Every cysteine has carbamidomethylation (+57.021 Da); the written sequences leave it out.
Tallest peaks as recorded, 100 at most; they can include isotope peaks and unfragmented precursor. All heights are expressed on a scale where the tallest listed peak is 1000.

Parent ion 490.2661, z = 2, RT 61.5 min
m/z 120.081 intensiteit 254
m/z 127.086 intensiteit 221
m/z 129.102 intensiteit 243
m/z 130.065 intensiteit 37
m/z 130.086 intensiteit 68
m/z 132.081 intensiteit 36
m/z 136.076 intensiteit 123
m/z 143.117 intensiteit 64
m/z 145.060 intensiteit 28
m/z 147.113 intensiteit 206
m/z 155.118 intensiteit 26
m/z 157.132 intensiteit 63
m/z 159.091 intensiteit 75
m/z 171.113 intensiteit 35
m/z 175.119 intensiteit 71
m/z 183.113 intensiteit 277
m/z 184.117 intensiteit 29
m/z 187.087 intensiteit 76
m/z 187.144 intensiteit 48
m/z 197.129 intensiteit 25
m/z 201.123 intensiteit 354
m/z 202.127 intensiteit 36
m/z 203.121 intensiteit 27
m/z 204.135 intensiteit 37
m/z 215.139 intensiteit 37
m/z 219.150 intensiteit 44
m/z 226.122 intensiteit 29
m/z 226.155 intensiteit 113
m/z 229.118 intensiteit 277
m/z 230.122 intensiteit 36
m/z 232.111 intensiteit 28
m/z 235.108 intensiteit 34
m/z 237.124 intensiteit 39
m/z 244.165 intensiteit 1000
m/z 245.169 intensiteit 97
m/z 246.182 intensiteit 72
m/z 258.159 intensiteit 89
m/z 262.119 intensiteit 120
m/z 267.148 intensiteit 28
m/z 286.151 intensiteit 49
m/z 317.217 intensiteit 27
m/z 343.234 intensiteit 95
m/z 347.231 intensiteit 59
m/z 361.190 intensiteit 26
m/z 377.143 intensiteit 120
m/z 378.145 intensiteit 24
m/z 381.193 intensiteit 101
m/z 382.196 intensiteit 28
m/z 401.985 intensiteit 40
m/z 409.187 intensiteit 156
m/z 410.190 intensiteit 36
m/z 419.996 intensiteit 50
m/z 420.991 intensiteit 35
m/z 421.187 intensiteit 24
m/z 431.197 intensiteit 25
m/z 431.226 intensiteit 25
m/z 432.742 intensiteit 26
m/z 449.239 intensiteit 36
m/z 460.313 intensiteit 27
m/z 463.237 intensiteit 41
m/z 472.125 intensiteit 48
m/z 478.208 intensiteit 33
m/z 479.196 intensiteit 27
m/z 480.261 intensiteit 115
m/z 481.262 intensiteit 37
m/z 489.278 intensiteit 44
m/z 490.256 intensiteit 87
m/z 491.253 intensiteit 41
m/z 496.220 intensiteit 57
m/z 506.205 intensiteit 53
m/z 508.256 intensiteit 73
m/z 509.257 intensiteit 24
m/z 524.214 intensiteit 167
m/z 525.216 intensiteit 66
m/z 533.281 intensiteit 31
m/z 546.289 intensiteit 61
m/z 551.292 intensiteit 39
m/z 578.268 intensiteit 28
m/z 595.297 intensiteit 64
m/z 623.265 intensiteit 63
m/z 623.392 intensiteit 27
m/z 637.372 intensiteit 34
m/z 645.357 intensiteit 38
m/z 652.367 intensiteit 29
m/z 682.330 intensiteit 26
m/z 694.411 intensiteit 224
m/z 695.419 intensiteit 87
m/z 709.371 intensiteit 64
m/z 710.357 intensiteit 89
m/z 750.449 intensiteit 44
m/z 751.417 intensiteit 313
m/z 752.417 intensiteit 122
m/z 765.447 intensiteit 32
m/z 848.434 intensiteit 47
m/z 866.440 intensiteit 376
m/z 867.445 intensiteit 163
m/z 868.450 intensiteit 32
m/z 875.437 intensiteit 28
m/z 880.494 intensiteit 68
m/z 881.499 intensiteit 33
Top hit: LDGGFFVPK (99%)
Elemental formula: C48H70N10O12
Calculated mass: 978.5175 Da
Error: +0.2 ppm
Share of listed intensity explained: 50%
Order not shown by the fragments: none
Labelled peaks: 147.113 (y(1)) | 244.165 (y(2)) | 343.234 (y(3)) | 637.372 (y(5)) | 751.417 (y(7)) | 866.440 (y(8)) | 229.118 (b(2)) | 129.102 (y(1)-H2O) | 130.086 (y(1)-NH3) | 226.155 (y(2)-H2O) | 848.434 (y(8)-H2O) | 201.123 (a(2)) | 262.119 (internal-GGF) | 377.143 (internal-DGGF) | 409.187 (internal-GGFF) | 120.081 (imm F) | 202.127 (a(2) 13C) | 230.122 (b(2) 13C) | 245.169 (y(2) 13C) | 378.145 (internal-DGGF 13C) | 410.190 (internal-GGFF 13C) | 752.417 (y(7) 13C) | 867.445 (y(8) 13C) | 868.450 (y(8) 13C2)
Looks chimeric with: AHGATIMAAVGDAVGK (3+, m/z 490.26): 204.135 (y(2)) | 546.289 (y(6)) | 551.292 (b(6)) | 645.357 (y(7)) | 682.330 (b(7))

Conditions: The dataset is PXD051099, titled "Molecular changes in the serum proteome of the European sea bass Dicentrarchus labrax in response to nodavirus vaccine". Taxon: Dicentrarchus labrax. Sample conditions: material: blood serum. Digestion was done with trypsin. Spectrometer: Orbitrap Exploris 480.